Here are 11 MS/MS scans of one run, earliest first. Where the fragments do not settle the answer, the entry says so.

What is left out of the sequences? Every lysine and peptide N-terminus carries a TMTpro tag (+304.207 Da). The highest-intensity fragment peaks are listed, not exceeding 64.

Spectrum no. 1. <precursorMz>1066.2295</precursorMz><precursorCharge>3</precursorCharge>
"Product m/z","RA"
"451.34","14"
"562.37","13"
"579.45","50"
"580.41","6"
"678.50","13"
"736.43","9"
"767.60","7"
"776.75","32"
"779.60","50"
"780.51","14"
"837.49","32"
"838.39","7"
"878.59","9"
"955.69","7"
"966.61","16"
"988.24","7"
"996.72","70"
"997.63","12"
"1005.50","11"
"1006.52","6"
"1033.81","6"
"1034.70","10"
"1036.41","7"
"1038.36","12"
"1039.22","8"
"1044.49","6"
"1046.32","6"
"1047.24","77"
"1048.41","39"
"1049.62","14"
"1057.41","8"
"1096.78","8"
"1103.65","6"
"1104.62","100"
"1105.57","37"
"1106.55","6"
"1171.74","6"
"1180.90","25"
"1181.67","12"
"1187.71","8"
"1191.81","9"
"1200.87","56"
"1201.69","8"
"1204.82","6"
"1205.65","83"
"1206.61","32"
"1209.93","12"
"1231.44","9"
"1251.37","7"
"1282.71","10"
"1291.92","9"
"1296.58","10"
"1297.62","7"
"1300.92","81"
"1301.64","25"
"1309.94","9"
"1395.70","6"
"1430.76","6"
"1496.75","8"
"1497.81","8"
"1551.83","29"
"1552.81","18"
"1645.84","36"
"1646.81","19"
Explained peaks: 451.34 [y(1)] | 579.45 [y(2)] | 678.50 [y(3)] | 779.60 [y(4)] | 878.59 [y(5)] | 1181.67 [y(8)] | 1282.71 [y(9)] | 1551.83 [y(12)] | 776.75 [y(12)++] | 996.72 [y(16)++] | 1047.24 [y(17)++] | 1096.78 [y(18)++] | 1180.90 [y(20)++] | 1231.44 [y(21)++] | 736.43 [b(4)] | 837.49 [b(5)] | 1005.50 [b(7)] | 1104.62 [b(8)] | 1205.65 [b(9)] | 1430.76 [b(11)] | 1645.84 [b(13)] | 1209.93 [b(21)++] | 1309.94 [b(23)++] | 562.37 [y(2)-NH3] | 767.60 [y(12)-H2O++] | 1171.74 [y(20)-H2O++] | 1187.71 [b(9)-H2O] | 1200.87 [b(21)-H2O++] | 1251.37 [b(22)-H2O++] | 1300.92 [b(23)-H2O++] | 780.51 [y(4) 13C] | 838.39 [b(5) 13C] | 1006.52 [b(7) 13C] | 1105.57 [b(8) 13C] | 1206.61 [b(9) 13C] | 1552.81 [y(12) 13C] | 1646.81 [b(13) 13C]
ID: DSTQTPAVTPQSQPATTDSTVTVQK (confidence 0.99)

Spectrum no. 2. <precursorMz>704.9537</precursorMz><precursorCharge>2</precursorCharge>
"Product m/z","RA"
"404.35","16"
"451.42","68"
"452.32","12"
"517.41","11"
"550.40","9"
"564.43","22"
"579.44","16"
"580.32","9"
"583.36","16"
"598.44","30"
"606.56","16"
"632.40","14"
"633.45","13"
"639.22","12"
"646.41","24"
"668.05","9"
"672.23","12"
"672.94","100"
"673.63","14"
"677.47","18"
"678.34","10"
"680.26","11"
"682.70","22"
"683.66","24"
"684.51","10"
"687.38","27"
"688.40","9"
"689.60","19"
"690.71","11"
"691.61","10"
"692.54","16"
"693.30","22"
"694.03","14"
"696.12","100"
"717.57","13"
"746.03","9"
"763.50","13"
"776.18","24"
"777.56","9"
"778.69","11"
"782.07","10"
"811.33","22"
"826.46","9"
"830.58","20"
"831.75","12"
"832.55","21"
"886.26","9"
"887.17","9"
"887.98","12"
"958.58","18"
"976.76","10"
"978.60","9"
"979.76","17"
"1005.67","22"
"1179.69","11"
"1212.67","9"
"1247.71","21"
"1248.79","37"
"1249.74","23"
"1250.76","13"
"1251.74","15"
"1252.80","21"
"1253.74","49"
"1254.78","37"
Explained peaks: 451.42 [y(1)] | 579.44 [y(2)] | 692.54 [y(3)] | 763.50 [y(4)] | 1005.67 [y(6)] | 404.35 [b(1)] | 517.41 [b(2)] | 646.41 [b(3)] | 717.57 [b(4)] | 830.58 [b(5)] | 958.58 [b(6)] | 696.12 [parent-H2O++] | 452.32 [y(1) 13C] | 831.75 [b(5) 13C]
ID: VLEAIQK (confidence 0.99)

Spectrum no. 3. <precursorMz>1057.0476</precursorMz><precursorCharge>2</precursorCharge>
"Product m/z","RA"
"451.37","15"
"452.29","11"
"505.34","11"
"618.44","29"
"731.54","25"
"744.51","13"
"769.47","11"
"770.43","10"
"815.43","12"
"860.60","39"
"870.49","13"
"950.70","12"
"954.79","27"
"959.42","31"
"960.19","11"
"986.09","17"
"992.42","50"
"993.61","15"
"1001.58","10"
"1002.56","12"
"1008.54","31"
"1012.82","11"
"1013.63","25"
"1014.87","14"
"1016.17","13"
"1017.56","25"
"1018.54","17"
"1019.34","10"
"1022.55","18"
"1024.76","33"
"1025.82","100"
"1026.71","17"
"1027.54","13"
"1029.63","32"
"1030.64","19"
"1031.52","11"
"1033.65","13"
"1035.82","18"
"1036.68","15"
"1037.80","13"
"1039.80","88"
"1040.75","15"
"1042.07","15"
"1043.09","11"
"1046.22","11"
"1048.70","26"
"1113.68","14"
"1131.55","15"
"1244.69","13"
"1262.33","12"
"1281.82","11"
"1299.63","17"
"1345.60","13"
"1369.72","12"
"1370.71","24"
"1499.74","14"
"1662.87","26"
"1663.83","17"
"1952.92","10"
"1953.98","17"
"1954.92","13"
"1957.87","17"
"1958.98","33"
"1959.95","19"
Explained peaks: 769.47 [y(9)] | 870.49 [y(10)] | 1369.72 [y(15)] | 744.51 [b(3)] | 815.43 [b(4)] | 1001.58 [b(6)]
ID: FYEAGEELTGPGAVAAAR (confidence 0.90)

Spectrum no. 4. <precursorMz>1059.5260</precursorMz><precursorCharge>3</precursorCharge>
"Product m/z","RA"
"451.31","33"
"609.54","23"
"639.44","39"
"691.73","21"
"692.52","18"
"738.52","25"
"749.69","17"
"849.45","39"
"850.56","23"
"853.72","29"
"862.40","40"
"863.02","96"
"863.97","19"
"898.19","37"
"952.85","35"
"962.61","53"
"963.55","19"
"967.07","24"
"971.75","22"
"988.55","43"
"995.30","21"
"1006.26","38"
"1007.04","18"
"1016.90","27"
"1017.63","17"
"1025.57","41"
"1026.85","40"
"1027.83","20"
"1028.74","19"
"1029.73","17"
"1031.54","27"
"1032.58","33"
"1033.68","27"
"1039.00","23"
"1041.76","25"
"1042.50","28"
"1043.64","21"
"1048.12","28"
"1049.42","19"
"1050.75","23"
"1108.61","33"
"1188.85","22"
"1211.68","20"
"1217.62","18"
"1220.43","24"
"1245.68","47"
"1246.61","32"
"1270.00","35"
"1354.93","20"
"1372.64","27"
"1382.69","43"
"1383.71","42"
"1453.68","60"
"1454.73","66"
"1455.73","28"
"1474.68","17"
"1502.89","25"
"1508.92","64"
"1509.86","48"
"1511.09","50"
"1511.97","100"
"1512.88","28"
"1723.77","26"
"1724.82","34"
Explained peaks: 451.31 [y(1)] | 639.44 [y(3)] | 738.52 [y(4)] | 1025.57 [y(7)] | 1245.68 [y(9)] | 749.69 [y(11)++] | 1723.77 [y(13)] | 862.40 [y(13)++] | 971.75 [y(15)++] | 1372.64 [y(22)++] | 849.45 [b(5)] | 962.61 [b(6)] | 1049.42 [b(7)] | 1453.68 [b(10)] | 995.30 [b(15)++] | 1270.00 [b(20)++] | 1031.54 [b(7)-H2O] | 1217.62 [b(8)-H2O] | 898.19 [y(14)++ or b(13)++] | 1220.43 [b(19)++ or y(19)-NH3++] | 1382.69 [y(10) or b(9)] | 850.56 [b(5) 13C] | 963.55 [b(6) 13C] | 1246.61 [y(9) 13C] | 1454.73 [b(10) 13C] | 1724.82 [y(13) 13C]
ID: ESEAQISWFAPEDHGYGTEVSTK (confidence 0.99)

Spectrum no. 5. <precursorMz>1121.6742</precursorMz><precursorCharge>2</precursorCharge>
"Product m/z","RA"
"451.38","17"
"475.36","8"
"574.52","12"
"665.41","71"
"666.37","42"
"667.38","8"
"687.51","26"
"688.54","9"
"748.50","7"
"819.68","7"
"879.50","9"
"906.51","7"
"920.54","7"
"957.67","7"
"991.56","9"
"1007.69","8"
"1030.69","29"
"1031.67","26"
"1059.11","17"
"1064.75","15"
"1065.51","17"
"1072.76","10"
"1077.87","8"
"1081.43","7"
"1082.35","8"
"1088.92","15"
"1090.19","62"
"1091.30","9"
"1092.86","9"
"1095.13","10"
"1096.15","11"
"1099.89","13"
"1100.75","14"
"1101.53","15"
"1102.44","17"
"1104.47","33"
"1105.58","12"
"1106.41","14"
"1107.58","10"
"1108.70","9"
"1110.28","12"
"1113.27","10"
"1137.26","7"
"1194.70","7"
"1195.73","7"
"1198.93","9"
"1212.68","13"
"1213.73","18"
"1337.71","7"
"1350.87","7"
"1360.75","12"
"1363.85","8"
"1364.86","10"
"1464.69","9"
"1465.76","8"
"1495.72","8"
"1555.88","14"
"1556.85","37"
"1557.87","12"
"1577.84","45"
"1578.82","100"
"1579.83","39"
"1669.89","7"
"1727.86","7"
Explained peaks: 451.38 [y(1)] | 1030.69 [y(7)] | 1101.53 [y(8)] | 1555.88 [y(14)] | 475.36 [b(2)] | 574.52 [b(3)] | 687.51 [b(4)] | 1212.68 [b(11)] | 1194.70 [b(11)-H2O] | 688.54 [b(4) 13C]
ID: GLVLPVGGGSAPGPLQSK (confidence 0.90)

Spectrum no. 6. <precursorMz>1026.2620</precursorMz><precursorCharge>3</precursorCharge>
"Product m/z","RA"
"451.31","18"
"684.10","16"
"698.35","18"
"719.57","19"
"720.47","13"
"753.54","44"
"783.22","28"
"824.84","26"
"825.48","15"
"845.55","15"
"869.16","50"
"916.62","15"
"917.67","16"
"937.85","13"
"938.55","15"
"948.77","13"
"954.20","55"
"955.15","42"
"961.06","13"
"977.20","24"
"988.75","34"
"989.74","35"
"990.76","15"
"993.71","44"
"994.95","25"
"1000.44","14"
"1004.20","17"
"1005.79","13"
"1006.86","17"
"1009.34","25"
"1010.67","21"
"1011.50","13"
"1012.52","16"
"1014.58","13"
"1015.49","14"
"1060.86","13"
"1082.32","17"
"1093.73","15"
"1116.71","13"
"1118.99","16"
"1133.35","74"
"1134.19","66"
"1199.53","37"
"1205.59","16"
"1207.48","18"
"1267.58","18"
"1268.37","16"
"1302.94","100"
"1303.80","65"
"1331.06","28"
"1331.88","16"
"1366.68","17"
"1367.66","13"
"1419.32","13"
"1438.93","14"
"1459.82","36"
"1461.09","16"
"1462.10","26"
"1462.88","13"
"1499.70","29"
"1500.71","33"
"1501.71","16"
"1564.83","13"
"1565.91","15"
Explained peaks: 451.31 [y(1)] | 988.75 [y(6)] | 719.57 [y(10)++] | 824.84 [y(12)++] | 937.85 [y(14)++] | 916.62 [b(7)] | 1015.49 [b(8)] | 1116.71 [b(9)] | 869.16 [b(15)++] | 1093.73 [b(19)++]
ID: IAAAGLDVTSPEPLPTNHPLLTLK (confidence 0.90)

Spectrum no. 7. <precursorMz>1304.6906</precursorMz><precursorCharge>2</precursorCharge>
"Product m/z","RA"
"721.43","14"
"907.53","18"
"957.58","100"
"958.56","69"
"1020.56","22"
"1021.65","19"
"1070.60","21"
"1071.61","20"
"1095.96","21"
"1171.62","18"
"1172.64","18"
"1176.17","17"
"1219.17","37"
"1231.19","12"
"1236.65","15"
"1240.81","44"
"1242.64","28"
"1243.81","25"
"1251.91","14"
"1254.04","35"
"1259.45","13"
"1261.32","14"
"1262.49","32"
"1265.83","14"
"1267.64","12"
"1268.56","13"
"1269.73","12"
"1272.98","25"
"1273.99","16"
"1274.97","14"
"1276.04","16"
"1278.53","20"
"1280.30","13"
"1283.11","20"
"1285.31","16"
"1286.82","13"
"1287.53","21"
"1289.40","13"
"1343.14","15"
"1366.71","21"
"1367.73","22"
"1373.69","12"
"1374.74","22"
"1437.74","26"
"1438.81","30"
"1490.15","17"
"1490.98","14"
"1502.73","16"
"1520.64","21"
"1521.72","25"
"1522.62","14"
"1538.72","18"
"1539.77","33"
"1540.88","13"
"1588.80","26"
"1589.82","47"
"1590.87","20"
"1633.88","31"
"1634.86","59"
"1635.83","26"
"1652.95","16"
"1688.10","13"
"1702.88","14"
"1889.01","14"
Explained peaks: 957.58 [y(9)] | 1070.60 [y(10)] | 1171.62 [y(11)] | 1242.64 [y(12)] | 1373.69 [y(13)] | 1588.80 [y(15)] | 721.43 [b(4)] | 907.53 [b(5)] | 1020.56 [b(6)] | 1366.71 [b(9)] | 1437.74 [b(10)] | 1538.72 [b(11)] | 1521.72 [b(11)-NH3] | 1633.88 [b(12)-H2O] | 1634.86 [b(12)-NH3] | 958.56 [y(9) 13C] | 1243.81 [y(12) 13C] | 1367.73 [b(9) 13C] | 1522.62 [b(11)-NH3 13C] | 1635.83 [b(12)-NH3 13C]
ID: TVSEWISQMATLPQASNLATR (confidence 0.90)

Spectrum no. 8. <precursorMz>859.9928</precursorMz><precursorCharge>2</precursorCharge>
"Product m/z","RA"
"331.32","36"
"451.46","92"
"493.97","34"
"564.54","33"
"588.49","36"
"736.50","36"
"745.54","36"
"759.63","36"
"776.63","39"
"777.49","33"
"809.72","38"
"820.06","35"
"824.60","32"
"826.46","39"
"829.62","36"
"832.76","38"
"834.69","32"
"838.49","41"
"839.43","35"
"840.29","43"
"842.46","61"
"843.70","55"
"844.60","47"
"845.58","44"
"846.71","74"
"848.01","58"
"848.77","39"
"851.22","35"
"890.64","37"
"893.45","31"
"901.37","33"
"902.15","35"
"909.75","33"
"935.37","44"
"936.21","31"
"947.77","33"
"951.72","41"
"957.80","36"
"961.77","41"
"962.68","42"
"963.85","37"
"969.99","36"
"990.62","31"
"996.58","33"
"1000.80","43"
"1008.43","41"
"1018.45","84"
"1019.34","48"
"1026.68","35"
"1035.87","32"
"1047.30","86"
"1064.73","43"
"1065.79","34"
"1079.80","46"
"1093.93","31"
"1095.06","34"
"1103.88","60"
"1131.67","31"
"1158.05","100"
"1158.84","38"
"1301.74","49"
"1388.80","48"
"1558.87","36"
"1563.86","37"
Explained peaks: 331.32 [y(3)] | 890.64 [y(8)] | 1018.45 [y(10)] | 1131.67 [y(11)] | 1301.74 [y(13)] | 588.49 [b(3)] | 829.62 [b(6)] | 1388.80 [b(11)] | 851.22 [parent-H2O++] | 1019.34 [y(10) 13C]
ID: LGLLGALMAEDGVR (confidence 0.90)

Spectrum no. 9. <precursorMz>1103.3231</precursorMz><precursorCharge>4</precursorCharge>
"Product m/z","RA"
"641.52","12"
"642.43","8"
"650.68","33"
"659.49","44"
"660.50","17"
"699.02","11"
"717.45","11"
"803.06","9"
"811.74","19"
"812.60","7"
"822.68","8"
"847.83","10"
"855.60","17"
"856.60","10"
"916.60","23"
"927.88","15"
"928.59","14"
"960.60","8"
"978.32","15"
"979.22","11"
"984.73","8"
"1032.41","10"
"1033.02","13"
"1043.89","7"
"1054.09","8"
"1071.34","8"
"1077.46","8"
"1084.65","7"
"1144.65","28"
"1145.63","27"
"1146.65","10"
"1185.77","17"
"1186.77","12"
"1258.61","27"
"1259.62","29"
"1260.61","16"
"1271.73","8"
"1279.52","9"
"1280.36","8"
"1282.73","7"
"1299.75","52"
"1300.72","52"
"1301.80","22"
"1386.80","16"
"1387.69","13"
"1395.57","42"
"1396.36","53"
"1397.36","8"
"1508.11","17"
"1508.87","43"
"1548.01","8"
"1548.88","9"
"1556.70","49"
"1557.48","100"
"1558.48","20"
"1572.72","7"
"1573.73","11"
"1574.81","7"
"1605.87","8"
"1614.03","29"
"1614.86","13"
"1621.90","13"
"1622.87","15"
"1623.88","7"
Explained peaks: 717.45 [y(6)] | 960.60 [y(8)] | 1144.65 [y(10)] | 1258.61 [y(11)] | 1386.80 [y(12)] | 1572.72 [y(13)] | 822.68 [y(14)++] | 978.32 [y(17)++] | 1395.57 [y(24)++] | 1508.11 [y(27)++] | 1556.70 [y(28)++] | 659.49 [b(4)] | 855.60 [b(6)] | 1185.77 [b(9)] | 1299.75 [b(10)] | 650.68 [b(10)++] | 1621.90 [b(14)] | 1279.52 [b(22)++] | 1282.73 [b(10)-NH3] | 1271.73 [a(10)] | 660.50 [b(4) 13C] | 856.60 [b(6) 13C] | 1186.77 [b(9) 13C] | 1300.72 [b(10) 13C] | 1387.69 [y(12) 13C] | 1622.87 [b(14) 13C]
ID: SAPVPVTTQNPPGAPPNVLWQTPLAWQNPSGWQNQTAR (confidence 0.90)

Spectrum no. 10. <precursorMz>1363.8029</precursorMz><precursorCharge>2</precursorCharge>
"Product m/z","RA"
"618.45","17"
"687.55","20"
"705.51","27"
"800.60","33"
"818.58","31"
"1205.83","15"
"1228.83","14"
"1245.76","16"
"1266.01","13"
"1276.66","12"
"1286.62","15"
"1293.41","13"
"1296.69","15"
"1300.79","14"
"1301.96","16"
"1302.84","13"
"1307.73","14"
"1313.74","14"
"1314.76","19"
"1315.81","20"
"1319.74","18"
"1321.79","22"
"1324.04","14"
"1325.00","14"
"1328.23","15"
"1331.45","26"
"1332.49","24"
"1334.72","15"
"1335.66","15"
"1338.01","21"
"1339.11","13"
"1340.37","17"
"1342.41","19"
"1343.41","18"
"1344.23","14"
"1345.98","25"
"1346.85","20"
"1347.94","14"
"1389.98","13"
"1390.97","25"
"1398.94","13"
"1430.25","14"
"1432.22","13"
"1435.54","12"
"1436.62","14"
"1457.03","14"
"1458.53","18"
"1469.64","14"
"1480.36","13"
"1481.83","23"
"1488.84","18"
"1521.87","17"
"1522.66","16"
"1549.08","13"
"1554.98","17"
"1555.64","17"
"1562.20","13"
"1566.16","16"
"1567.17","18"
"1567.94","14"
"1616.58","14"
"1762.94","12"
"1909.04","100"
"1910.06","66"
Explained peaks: 1205.83 [y(8)] | 1481.83 [y(10)] | 1909.04 [y(14)] | 618.45 [b(3)] | 705.51 [b(4)] | 818.58 [b(5)] | 1245.76 [b(9)] | 1521.87 [b(11)] | 1762.94 [b(13)] | 1300.79 [y(9)-H2O] | 687.55 [b(4)-H2O] | 800.60 [b(5)-H2O] | 1910.06 [y(14) 13C]
ID: SLLSIPNTDYIQLLSEIAK (confidence 0.85)

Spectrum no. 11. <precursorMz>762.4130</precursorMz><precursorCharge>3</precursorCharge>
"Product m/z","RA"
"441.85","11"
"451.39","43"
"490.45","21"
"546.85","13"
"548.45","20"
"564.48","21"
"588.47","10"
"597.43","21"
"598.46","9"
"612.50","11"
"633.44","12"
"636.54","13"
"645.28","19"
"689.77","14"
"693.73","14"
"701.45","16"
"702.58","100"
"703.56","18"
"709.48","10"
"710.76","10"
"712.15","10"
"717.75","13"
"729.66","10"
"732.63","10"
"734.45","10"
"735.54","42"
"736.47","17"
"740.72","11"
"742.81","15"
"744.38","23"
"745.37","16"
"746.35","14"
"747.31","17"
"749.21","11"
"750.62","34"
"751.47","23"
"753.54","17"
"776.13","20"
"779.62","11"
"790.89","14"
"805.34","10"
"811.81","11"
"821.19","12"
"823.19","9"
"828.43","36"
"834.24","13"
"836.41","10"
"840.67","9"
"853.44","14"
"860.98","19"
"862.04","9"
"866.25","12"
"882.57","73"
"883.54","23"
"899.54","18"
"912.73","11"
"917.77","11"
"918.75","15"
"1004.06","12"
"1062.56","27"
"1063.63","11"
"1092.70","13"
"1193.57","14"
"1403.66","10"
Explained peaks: 645.28 [y(5)] | 1193.57 [y(9)] | 597.43 [y(9)++] | 1403.66 [y(11)] | 702.58 [y(11)++] | 776.13 [y(12)++] | 917.77 [y(15)++] | 636.54 [b(3)] | 735.54 [b(4)] | 882.57 [b(5)] | 1092.70 [b(7)] | 821.19 [b(11)++] | 588.47 [y(9)-H2O++ or y(14)+++] | 736.47 [b(4) 13C]
ID: FALVFPLM(+15.99)YHTWNGIR (confidence 0.80); else FALVFPLMYH(+15.99)TWNGIR (confidence 0.15)
The fragments leave the site open.

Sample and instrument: The origin of the sample is Homo sapiens. HEK293T cells were subjected to Torin1 treatment or withdrawal of single amino acids, and newly synthesized proteins were labelled with azidohomoalanine, enriched on streptavidin and quantified by TMTpro 16plex. Sample details: strain: HEK293T; material: cultured cells; extract: AHA-labelled newly synthesized proteins, streptavidin enrichment. enzyme=trypsin. Acquired on Orbitrap Fusion Lumos with CID. Fragment tolerance: 0.5 m/z.